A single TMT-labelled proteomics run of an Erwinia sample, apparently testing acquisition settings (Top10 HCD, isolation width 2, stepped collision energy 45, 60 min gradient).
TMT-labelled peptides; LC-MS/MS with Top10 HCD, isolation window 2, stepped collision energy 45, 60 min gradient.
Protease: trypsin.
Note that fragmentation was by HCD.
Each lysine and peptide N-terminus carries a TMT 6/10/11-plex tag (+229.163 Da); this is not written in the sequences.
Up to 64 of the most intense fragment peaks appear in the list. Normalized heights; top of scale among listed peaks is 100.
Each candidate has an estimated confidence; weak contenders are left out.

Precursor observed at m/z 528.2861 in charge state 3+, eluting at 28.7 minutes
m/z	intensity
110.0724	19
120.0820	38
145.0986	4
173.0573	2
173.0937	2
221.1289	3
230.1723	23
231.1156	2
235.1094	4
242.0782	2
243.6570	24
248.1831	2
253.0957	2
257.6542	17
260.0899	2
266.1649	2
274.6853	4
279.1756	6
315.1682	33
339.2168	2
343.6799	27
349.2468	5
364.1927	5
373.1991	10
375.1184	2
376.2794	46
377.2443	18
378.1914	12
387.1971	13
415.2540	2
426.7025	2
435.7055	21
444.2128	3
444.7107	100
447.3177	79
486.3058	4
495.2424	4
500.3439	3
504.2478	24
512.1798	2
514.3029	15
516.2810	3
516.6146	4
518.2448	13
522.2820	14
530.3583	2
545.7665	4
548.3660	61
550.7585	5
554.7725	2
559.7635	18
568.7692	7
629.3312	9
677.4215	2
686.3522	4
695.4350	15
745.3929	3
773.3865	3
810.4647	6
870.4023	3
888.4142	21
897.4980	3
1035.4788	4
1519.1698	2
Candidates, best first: {"FHDGSDFTAK": "confident, 99%"}
Formula: C66[13C]8H109N15[15N]2O21
Monoisotopic mass: 1581.8193 Da
Intensity explained: 85%
Backbone bonds with an ion: 9 of 9
Peak annotations: 110.0724 Imm-H, 120.0820 Imm-F, 145.0986 int TA-CO, 173.0573 int DG, 173.0937 int TA, 230.1723 intact tag, 242.0782 int DGS-H2O, 253.0957 int HD, 257.6542 b2^2, 260.0899 int DGS, 274.6853 y3^2, 315.1682 b3^2, 339.2168 y4-H2O^2, 343.6799 b4^2, 349.2468 a1, 375.1184 int DGSD, 376.2794 y1, 377.2443 b1, 378.1914 b5-H2O^2, 387.1971 b5^2, 435.7055 b6-H2O^2, 444.7107 b6^2, 447.3177 y2, 486.3058 a2, 514.3029 b2, 518.2448 b7^2, 522.2820 prec-H2O^3, 530.3583 y3-H2O, 548.3660 y3, 559.7635 b8-H2O^2, 568.7692 b8^2, 629.3312 b3, 677.4215 y4-H2O, 686.3522 b4, 695.4350 y4, 745.3929 a5, 773.3865 b5, 810.4647 y5, 870.4023 b6-H2O, 888.4142 b6, 897.4980 y6, 1035.4788 b7